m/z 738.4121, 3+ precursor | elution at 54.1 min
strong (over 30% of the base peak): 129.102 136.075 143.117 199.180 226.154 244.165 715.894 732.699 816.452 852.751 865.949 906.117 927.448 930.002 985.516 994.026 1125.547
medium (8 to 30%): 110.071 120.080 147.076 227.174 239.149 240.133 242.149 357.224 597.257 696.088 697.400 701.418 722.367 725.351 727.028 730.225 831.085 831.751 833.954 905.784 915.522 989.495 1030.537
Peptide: IIQKPKISM(ox)QDVDLSLGSPK, highly likely, 90%
Modifications: oxidation on M9 | Formula: C97H169N25O31S | Precursor error: +0.3 ppm | Explained intensity: 43% | Bonds covered: 8 of 19 | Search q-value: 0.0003 | Organism: Homo sapiens | Observed mass: 2212.214 Da | Residues whose order the peaks leave open: P5-Q10, L14-S18, P19-K20
Fragment matches: 244.17 y2+ +PK | 701.42 y7+ | 816.45 y8+ +D | 915.52 y9+ +V | 1030.54 y10+ +D | 865.95 y16++ | 930.00 y17++ +K | 994.03 y18++ +Q | 227.17 b2+ +II | 129.10 y1-H2O+ | 226.15 y2-H2O+ | 242.15 y5-H2O++ | 833.95 y16-CH4SO++ | 199.18 a2+

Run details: This one is from Homo sapiens. Conditions of this sample: material: tumor tissue; clinical group: clear cell renal cell carcinoma; extract: HLA class II peptides (Tü39 and L243 immunoprecipitation). The experiment did not involve protease digestion of the sample. Fragment spectra were generated by HCD and measured on LTQ Orbitrap.